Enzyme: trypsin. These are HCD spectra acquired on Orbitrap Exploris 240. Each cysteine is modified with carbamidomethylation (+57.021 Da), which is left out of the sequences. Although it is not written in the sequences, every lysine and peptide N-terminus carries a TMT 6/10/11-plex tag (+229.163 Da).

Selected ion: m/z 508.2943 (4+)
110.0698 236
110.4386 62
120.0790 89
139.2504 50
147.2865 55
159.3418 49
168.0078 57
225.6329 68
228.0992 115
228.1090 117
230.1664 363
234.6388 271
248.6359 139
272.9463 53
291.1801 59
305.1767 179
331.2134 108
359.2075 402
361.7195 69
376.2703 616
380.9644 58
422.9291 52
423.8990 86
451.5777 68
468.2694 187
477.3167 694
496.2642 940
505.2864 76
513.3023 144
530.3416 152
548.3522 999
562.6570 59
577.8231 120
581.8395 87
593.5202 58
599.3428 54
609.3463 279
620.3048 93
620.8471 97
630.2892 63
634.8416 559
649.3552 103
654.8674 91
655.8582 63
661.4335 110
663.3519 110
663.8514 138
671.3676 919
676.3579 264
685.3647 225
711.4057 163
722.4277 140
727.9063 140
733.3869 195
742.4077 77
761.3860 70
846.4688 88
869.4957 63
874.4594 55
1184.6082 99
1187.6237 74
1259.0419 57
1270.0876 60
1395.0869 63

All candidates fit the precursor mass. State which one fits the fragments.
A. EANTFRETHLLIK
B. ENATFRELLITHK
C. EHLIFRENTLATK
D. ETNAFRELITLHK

The answer is EHLIFRENTLATK, option C. Counting the matched b and y ions gives 3 for A, 3 for B, 18 for C and 3 for D.

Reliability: 99%
Ion assignments: 110.07 [H immonium] | 120.08 [F immonium] | 230.17 [whole tag] | 248.64 [b2++] | 305.18 [b3++] | 331.21 [a1] | 359.21 [b1] | 361.72 [b4++] | 376.27 [y1] | 468.27 [a2] | 477.32 [y2] | 496.26 [b2] | 513.30 [b6++] | 530.34 [y3-H2O] | 548.35 [y3] | 577.82 [b7++] | 609.35 [b3] | 634.84 [b8++] | 654.87 [y9++] | 661.43 [y4] | 676.36 [b9-H2O++] | 685.36 [b9++] | 711.41 [y10++] | 722.43 [b4] | 733.39 [b10-NH3++] | 869.50 [b5]